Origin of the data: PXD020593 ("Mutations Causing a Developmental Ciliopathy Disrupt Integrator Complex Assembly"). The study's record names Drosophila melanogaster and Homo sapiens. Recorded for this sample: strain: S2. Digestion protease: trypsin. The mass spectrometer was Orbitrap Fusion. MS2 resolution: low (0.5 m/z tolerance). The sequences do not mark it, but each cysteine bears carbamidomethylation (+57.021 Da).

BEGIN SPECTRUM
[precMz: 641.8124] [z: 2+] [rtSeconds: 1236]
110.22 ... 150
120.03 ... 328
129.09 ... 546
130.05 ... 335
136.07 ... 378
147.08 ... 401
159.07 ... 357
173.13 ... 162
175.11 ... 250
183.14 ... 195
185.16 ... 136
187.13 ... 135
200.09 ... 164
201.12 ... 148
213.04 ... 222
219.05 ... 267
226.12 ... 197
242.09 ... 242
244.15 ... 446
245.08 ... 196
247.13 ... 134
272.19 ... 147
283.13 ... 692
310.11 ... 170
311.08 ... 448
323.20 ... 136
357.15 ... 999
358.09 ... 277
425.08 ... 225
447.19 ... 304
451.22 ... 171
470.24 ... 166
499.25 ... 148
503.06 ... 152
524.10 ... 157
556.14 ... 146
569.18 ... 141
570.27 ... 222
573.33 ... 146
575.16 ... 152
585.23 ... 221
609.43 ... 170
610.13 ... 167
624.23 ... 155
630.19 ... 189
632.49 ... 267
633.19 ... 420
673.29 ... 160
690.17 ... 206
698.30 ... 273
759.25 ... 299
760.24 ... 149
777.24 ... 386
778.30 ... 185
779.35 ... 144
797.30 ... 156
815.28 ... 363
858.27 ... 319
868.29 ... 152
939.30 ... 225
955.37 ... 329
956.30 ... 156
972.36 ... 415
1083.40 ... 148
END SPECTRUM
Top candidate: M(ox)YNVECIPIK
Certainty: 0.98
Calculated monoisotopic mass: 1281.6097 Da
Error: +0.4 ppm
Share of listed intensity explained: 39%
Cleavages seen: 7 of 9
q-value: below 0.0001
Protein: SOSS complex subunit B homolog (CG5181, Q9VM17)
Protein positions: 1-10
Neutral mass: 1281.610 Da
Annotated peaks:
mz,ion
147.08,y1
357.15,y3
470.24,y4
630.19,y5
759.25,y6
858.27,y7
972.36,y8
311.08,b2
425.08,b3
524.10,b4
129.09,y1-H2O
242.09,y2-H2O
120.03,a1
283.13,a2
136.07,Y immonium
358.09,y3 isotope
760.24,y6 isotope